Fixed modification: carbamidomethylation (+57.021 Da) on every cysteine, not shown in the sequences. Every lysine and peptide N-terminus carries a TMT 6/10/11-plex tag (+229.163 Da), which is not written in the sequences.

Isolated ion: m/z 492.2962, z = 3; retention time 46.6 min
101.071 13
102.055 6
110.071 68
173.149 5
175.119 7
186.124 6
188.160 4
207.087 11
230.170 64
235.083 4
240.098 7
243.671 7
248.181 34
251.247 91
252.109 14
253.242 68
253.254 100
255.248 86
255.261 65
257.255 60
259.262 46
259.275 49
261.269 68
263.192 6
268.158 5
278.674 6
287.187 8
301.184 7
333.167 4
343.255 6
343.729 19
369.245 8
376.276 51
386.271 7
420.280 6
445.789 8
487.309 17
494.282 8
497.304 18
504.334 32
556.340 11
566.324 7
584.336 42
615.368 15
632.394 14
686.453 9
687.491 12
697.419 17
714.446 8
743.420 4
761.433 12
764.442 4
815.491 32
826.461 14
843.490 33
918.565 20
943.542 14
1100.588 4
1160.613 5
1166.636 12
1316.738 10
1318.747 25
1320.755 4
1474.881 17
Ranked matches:
  RQSLEQQK: secure, 99%
Chemical formula: C57[13C]8H113N17[15N]2O19; Bonds covered: 6 of 7; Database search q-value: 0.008; Species: Mytilus galloprovincialis; Neutral mass: 1473.867 Da; Order not fixed by the main ion series: Q2-S3
Fragment ions:
101.071 13 imm. Q
102.055 6 imm. E
110.071 68 ?
173.149 5 ?
175.119 7 ?
186.124 6 ?
188.160 4 ?
207.087 11 ?
230.170 64 cleaved tag
235.083 4 ?
240.098 7 ?
243.671 7 ?
248.181 34 ?
251.247 91 ?
252.109 14 ?
253.242 68 ?
253.254 100 ?
255.248 86 ?
255.261 65 ?
257.255 60 ?
259.262 46 ?
259.275 49 ?
261.269 68 ?
263.192 6 ?
268.158 5 ?
278.674 6 ?
287.187 8 ?
301.184 7 b3²⁺
333.167 4 ?
343.255 6 ?
343.729 19 ?
369.245 8 ?
376.276 51 y1
386.271 7 b1
420.280 6 ?
445.789 8 ?
487.309 17 y2-NH3
494.282 8 ?
497.304 18 b2-NH3
504.334 32 y2
556.340 11 ?
566.324 7 ?
584.336 42 b3-NH3
615.368 15 y3-NH3
632.394 14 y3
686.453 9 a4
687.491 12 ?
697.419 17 b4-NH3
714.446 8 b4
743.420 4 y4-H2O
761.433 12 y4
764.442 4 ?
815.491 32 a5
826.461 14 b5-NH3
843.490 33 b5
918.565 20 ?
943.542 14 y6-H2O
1100.588 4 ?
1160.613 5 ?
1166.636 12 ?
1316.738 10 ?
1318.747 25 ?
1320.755 4 ?
1474.881 17 precursor

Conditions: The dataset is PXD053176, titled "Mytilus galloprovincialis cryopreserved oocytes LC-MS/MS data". Organism: Mytilus galloprovincialis. Experimental condition: material: oocytes; multiplexed conditions: seawater control, DMSO 1.5 M, ethylene glycol 1.5 M, each cryoprotectant with flash freezing or monitored slow freezing; fraction: 4. Protease used: trypsin. What were the spectra measured on? LTQ Orbitrap Elite.